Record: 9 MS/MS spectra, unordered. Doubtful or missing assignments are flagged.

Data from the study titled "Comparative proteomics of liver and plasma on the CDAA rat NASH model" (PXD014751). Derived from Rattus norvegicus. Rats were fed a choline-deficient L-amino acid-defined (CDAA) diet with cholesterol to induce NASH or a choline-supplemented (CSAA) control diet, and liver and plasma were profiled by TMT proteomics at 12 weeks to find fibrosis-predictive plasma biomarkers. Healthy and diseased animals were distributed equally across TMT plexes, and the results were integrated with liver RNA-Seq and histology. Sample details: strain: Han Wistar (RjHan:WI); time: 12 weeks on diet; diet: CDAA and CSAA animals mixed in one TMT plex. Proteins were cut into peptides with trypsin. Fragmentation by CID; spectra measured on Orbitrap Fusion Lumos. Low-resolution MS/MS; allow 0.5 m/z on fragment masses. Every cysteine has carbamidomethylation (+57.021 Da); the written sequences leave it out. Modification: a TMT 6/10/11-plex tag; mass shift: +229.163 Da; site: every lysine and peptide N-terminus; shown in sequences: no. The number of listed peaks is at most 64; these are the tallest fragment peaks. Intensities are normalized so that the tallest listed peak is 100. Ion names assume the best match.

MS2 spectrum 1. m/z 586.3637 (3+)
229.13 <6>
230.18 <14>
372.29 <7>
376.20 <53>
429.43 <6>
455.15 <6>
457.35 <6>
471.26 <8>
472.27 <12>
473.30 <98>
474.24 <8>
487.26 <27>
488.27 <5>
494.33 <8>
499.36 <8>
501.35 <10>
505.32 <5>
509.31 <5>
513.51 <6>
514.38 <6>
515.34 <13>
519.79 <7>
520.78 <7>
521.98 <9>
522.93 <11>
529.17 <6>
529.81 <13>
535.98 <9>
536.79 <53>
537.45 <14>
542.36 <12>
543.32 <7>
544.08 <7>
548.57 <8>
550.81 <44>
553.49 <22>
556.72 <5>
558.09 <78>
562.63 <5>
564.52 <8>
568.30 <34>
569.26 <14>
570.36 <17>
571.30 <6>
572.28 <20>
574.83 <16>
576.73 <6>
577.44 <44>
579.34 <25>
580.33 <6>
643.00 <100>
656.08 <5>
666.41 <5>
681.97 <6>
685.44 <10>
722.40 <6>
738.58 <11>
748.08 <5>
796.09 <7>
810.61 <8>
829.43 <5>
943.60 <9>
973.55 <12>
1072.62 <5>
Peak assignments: b10(2+) 643.00, y2 473.30, b8(2+) 536.79, y1 376.20, b9-H2O(2+) 577.44, y3-H2O 568.30, b7(2+) 487.26, y3-H2O+i 569.26, b7 973.55, y4 685.44, y2+i 474.24, y8(2+) 564.52, b8 1072.62
Candidate: LSTVIDDVVLPK, probability 0.85
Monoisotopic mass: 1756.0752 Da
Precursor error: -3.4 ppm
Explained intensity: 45%
Peptide ends: one end was not made by the enzyme

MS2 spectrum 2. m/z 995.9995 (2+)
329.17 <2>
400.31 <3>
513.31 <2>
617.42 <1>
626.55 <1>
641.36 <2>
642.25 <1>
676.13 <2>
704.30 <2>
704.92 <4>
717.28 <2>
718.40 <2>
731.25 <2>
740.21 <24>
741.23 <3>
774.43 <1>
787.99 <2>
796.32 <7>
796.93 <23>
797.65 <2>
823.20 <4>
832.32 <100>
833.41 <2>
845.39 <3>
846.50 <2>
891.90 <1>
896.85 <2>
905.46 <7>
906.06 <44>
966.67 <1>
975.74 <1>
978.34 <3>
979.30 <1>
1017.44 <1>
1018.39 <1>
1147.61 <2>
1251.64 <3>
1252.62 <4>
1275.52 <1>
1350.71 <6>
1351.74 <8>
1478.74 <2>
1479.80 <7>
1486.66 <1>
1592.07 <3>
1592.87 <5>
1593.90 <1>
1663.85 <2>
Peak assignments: y7 740.21, b12 1350.71, b11 1251.64, b7 845.39, b15 1592.07, y7+i 741.23, y6 641.36, b5 717.28, b14 1478.74, y4 513.31, y2 329.17, b7+i 846.50
Candidate: AVDTTGAGDSFVGALAFY, probability 0.90
Monoisotopic mass: 1989.9887 Da
Precursor error: -2.1 ppm
Explained intensity: 17%
Taxon: Rattus norvegicus
Peptide ends: one end was not made by the enzyme

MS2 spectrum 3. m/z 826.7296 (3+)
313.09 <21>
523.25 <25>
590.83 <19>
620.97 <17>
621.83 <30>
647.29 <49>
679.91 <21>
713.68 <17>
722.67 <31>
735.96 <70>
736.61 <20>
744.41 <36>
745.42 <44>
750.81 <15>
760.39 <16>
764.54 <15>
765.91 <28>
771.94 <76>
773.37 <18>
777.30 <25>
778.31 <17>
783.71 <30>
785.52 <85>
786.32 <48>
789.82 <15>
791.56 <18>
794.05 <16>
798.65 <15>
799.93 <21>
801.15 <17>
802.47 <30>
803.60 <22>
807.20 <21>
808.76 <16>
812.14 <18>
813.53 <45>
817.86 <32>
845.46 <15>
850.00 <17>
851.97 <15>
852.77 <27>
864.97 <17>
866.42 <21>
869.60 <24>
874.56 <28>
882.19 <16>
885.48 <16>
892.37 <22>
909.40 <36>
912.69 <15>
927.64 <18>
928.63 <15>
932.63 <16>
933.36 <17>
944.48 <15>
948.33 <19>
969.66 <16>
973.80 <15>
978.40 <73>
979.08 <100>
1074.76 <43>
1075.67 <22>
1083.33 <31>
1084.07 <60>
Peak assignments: b11(2+) 785.52, b15(2+) 978.40, b10(2+) 735.96, b17-H2O(2+) 1074.76, y8 909.40, b17(2+) 1083.33, y4 523.25, y8-NH3 892.37, y2 313.09, b5 885.48
Candidate: FYTEDGNWDLVGNNTPIFF, probability 0.90
Monoisotopic mass: 2477.1742 Da
Precursor error: -2.9 ppm
Explained intensity: 24%
Peptide ends: one end was not made by the enzyme

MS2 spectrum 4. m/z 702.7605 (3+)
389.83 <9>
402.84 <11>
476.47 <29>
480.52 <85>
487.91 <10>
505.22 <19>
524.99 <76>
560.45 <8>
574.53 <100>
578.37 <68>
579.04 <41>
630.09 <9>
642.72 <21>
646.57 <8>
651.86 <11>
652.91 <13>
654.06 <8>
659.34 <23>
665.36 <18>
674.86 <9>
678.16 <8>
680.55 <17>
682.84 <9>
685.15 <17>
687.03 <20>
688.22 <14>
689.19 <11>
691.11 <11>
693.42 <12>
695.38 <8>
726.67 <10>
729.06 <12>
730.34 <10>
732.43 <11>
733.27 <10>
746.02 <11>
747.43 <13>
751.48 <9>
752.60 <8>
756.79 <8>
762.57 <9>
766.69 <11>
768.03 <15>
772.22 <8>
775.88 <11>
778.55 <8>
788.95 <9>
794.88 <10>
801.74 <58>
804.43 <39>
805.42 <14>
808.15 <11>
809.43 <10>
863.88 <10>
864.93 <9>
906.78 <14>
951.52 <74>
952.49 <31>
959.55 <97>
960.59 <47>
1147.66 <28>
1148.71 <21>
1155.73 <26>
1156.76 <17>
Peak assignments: b9(2+) 574.53, y6 959.55, y6(2+) 480.52, b8(2+) 524.99, b7 951.52, y8(2+) 578.37, b11(2+) 801.74, y6+i 960.59, b6 804.43, b7+i 952.49, b7(2+) 476.47, b9 1147.66, y8 1155.73, b9+i 1148.71, y4 505.22, y10(2+) 680.55, y8+i 1156.76, b6+i 805.42, b13(2+) 906.78, b5 747.43, y9(2+) 651.86
Candidate: ALFSVGFPVPKPLLY, probability 0.99
Monoisotopic mass: 2105.2695 Da
Precursor error: -4.6 ppm
Explained intensity: 64%
Taxon: Rattus norvegicus
Peptide ends: one end was not made by the enzyme

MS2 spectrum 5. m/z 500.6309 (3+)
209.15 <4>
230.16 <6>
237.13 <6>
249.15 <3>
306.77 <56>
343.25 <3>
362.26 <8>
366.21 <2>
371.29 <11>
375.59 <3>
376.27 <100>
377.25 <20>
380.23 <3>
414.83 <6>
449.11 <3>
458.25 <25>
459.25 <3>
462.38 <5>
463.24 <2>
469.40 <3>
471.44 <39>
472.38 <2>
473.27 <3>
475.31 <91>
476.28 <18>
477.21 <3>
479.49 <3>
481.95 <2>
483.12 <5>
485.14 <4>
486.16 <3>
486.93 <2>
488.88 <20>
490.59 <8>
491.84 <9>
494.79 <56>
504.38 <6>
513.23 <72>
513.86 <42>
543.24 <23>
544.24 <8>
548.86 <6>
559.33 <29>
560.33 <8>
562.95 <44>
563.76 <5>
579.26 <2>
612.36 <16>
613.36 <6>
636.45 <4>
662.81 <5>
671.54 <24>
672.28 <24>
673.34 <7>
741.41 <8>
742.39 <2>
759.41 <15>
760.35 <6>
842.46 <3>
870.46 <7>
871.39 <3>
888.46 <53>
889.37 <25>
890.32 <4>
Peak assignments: y1 376.27, y2 475.31, b7(2+) 513.23, precursor-H2O(3+) 494.79, y3(2+) 306.77, b6 888.46, b8(2+) 562.95, y6(2+) 471.44, b3 559.33, b6+i 889.37, y2-NH3 458.25, b4 672.28, y1+i 377.25, y2+i 476.28, y3 612.36, b5 759.41, y4(2+) or b5-H2O(2+) 371.29, b3+i 560.33, y4-H2O(2+) 362.26, b4+i 673.34, b6-H2O 870.46, y3+i 613.36, b5+i 760.35, y5(2+) 414.83, y2-NH3+i 459.25, b1 343.25, b6-H2O+i 871.39, b5(2+) 380.23, y8(2+) 579.26
Candidate: LSELSEHVK, probability 0.99
Monoisotopic mass: 1498.8761 Da
Precursor error: -3.5 ppm
Explained intensity: 76%
Peptide ends: one end was not made by the enzyme

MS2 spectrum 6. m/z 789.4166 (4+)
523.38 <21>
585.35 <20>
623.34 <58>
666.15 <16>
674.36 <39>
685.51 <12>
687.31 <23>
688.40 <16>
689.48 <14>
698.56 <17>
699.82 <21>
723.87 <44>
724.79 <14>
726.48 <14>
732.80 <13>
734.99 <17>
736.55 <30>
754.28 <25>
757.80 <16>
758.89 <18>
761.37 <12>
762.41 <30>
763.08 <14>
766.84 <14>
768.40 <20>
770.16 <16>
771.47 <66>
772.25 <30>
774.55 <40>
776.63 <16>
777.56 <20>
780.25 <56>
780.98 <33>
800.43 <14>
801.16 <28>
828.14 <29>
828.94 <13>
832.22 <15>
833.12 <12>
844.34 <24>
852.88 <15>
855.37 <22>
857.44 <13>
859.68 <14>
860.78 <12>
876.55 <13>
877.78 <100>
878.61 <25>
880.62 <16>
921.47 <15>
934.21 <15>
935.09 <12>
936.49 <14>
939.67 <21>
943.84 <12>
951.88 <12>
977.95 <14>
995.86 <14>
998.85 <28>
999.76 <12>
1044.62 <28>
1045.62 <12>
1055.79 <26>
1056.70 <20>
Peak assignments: nothing assigned
Candidate: unassigned

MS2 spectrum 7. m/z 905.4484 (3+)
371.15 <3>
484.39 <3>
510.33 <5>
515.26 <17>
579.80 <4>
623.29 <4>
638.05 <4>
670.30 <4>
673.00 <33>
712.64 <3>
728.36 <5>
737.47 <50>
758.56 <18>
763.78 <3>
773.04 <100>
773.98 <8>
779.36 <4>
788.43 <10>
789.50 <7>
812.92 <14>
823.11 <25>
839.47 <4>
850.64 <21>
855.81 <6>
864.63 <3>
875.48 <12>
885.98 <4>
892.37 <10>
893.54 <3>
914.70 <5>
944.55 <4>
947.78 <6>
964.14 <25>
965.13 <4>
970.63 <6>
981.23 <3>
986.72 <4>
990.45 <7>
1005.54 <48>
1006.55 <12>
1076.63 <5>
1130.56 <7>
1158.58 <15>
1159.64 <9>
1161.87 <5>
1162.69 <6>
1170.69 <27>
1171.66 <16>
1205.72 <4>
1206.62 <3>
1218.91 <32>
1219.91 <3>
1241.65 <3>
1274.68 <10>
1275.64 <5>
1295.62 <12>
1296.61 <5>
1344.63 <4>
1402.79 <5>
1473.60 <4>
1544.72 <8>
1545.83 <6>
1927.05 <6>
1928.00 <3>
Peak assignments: b11(2+) 773.04, b10(2+) 737.47, b9(2+) 673.00, b20(2+) 1218.91, y11 1170.69, b15(2+) 964.14, y11+i 1171.66, b8 1158.58, b5 875.48, y7 788.43, b8+i 1159.64, b11 1544.72, b6 990.45, a8 1130.56, b11+i 1545.83, b15 1927.05, b4 728.36, b10 1473.60, y9 944.55, b13(2+) 885.98, b9 1344.63, y12 1241.65, b15+i 1928.00
Candidate: QCPIM(ox)DPAWEAPEGVPIDAIIF, probability 0.90
Monoisotopic mass: 2713.3335 Da
Precursor error: -3.7 ppm
Explained intensity: 55%
Peptide ends: one end was not made by the enzyme

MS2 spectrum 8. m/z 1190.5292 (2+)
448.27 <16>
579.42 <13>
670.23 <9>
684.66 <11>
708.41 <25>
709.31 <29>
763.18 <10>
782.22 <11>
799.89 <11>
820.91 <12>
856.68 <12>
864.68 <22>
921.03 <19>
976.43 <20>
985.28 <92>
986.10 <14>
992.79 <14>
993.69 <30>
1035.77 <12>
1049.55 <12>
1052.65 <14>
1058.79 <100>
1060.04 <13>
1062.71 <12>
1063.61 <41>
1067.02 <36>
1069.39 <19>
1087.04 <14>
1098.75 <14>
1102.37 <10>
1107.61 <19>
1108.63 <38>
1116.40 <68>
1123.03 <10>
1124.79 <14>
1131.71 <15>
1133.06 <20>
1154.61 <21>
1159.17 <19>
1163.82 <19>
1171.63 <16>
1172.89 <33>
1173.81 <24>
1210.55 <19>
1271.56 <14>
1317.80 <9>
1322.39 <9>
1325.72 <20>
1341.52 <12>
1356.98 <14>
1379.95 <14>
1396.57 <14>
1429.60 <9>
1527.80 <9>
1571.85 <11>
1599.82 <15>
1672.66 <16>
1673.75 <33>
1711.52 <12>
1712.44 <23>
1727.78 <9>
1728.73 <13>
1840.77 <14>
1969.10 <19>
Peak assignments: b7 1063.61, b4 708.41, b9 1325.72, b15 1969.10, b8 1210.55, y14 1672.66, b2 448.27, b3 579.42, y11 1317.80, b11 1527.80
Candidate: FAMEPEEFDSDALQEFVM(ox), probability 0.90
Monoisotopic mass: 2379.0490 Da
Precursor error: -2.1 ppm
Explained intensity: 14%
Taxon: Rattus norvegicus
Peptide ends: one end was not made by the enzyme

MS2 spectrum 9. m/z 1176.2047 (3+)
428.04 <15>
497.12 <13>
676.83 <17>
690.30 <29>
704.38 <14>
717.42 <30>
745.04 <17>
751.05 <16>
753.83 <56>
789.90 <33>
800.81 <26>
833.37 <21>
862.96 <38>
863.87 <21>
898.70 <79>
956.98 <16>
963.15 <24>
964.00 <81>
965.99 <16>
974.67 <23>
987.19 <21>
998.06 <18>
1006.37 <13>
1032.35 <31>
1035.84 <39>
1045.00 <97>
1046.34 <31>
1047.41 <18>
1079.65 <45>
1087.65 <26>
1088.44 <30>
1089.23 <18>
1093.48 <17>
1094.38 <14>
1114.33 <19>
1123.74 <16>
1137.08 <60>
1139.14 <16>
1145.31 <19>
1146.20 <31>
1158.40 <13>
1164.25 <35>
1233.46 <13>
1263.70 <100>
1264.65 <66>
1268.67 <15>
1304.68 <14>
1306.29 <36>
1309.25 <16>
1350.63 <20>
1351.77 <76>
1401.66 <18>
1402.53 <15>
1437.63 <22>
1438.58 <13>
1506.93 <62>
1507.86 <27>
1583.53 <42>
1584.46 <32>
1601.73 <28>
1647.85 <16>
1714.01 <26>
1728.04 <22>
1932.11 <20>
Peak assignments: y9 1263.70, b13(2+) 898.70, y9+i 1264.65, b10 1506.93, b23(2+) 1583.53, b15-H2O(2+) 1035.84, b12(2+) 862.96, b16(2+) 1088.44, y4 717.42, b10+i 1507.86, b14(2+) 963.15, y15(2+) 974.67, y11 1437.63, y10 1350.63, b9(2+) 704.38, y7 1006.37, y11+i 1438.58
Candidate: VYDYYETDEVAFAEYSSPCSSDKQNV selected as M+2, probability 0.85
Monoisotopic mass: 3523.6019 Da
Explained intensity: 34%